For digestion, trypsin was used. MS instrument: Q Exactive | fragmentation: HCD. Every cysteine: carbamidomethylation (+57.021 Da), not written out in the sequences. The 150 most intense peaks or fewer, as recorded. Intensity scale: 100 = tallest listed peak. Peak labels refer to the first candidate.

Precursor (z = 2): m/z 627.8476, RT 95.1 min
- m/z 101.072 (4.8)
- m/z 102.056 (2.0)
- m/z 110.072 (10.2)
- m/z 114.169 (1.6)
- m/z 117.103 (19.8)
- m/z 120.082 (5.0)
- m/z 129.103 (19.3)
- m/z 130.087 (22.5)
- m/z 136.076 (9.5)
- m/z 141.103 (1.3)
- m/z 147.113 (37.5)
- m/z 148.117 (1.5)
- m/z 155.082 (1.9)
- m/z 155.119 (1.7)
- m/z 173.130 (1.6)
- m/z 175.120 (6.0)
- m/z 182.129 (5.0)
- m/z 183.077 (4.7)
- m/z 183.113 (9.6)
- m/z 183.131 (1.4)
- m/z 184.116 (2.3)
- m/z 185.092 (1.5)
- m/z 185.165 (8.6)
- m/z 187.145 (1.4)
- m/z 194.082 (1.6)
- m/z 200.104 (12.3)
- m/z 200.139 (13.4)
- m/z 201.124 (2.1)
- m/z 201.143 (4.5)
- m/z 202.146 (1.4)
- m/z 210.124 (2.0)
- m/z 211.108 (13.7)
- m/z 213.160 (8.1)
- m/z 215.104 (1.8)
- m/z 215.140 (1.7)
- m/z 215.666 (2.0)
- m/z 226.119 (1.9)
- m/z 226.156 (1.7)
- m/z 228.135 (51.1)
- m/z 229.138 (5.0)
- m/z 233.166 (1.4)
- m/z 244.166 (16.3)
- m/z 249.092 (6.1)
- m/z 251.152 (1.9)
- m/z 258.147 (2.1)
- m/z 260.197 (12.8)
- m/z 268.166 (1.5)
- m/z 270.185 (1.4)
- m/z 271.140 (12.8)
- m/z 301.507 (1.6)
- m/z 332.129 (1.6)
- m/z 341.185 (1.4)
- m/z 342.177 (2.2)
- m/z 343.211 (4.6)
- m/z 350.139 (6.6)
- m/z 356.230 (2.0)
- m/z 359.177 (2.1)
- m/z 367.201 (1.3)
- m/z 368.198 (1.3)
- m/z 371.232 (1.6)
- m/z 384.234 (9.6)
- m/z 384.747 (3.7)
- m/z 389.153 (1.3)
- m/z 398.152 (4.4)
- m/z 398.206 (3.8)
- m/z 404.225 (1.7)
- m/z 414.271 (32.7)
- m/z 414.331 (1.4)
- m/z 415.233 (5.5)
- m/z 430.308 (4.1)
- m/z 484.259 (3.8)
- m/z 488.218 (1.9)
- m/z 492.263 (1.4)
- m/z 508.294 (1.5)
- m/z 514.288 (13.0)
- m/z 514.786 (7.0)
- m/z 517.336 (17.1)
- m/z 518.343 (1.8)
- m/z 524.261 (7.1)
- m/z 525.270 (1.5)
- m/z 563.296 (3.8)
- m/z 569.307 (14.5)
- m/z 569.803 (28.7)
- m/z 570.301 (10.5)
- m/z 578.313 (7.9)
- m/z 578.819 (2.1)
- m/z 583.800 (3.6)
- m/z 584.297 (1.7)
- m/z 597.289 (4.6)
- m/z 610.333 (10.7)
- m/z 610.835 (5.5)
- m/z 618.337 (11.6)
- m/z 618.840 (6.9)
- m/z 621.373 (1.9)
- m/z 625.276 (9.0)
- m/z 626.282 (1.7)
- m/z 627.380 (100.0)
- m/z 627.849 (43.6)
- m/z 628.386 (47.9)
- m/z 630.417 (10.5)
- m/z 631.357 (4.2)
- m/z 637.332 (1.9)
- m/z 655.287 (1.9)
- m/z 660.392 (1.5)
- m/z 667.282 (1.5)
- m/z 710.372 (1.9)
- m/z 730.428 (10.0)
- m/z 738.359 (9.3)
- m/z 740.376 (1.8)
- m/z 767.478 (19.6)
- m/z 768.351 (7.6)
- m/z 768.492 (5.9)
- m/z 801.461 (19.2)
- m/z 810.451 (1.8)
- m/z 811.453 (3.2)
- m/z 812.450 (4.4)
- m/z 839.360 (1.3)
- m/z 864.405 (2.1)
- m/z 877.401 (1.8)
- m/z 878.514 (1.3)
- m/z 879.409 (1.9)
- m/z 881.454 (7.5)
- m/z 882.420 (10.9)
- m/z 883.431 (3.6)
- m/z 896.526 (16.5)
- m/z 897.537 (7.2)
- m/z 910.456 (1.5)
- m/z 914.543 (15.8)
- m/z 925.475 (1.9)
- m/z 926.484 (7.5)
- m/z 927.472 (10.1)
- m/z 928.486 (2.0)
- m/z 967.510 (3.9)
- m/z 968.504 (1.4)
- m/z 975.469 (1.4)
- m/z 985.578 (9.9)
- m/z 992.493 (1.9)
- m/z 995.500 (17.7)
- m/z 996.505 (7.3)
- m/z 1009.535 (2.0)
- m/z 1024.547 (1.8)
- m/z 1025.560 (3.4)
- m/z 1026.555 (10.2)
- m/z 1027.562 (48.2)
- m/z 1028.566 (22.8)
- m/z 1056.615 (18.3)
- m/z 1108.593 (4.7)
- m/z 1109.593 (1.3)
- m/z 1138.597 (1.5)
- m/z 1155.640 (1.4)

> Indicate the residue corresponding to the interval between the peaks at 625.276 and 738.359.
Difference 113.083, in line with leucine or isoleucine (L/I) (residue mass 113.084).

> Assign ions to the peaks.
y1 147.113
y2 260.197
y4 430.308
y5 517.336
y6 630.417
y7 767.478
y8 896.526
y9 1027.562
y9++ 514.288
y10 1155.640
y10++ 578.313
b2 228.135
b3 359.177
b4 488.218
b5 625.276
b6 738.359
b8 882.420
b9 995.500
b10 1108.593
y1-H2O 129.103
y1-NH3 130.087
y8-H2O 878.514
y10-NH3 1138.597
y10-H2O++ 569.307
y10-NH3++ 569.803
b2-H2O 210.124
b2-NH3 211.108
b8-H2O 864.405
a2 200.139
a6 710.372
a9 967.510
p++ 627.849
int IS-CO 173.130
int IS-H2O 183.113
int IS 201.124
int HI 251.152
int ISG 258.147
int ISGL 371.232
int QME 389.153
int MEH 398.152
imm. Q 101.072
imm. E 102.056
imm. H 110.072
y1 isotope 148.117
int IS-H2O isotope 184.116
a2 isotope 201.143
a2 2nd isotope 202.146
b2 isotope 229.138
y9++ isotope 514.786
y5 isotope 518.343
y10-NH3++ isotope 570.301
y10++ isotope 578.819
b5 isotope 626.282
b8 isotope 883.431
y8 isotope 897.537
b9 isotope 996.505
y9 isotope 1028.566
b10 isotope 1109.593

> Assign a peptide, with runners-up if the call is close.
VQMEHISGLIK (prob. 0.99)

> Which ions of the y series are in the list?
y1, y2, y4, y5, y6, y7, y8, y9 and y10.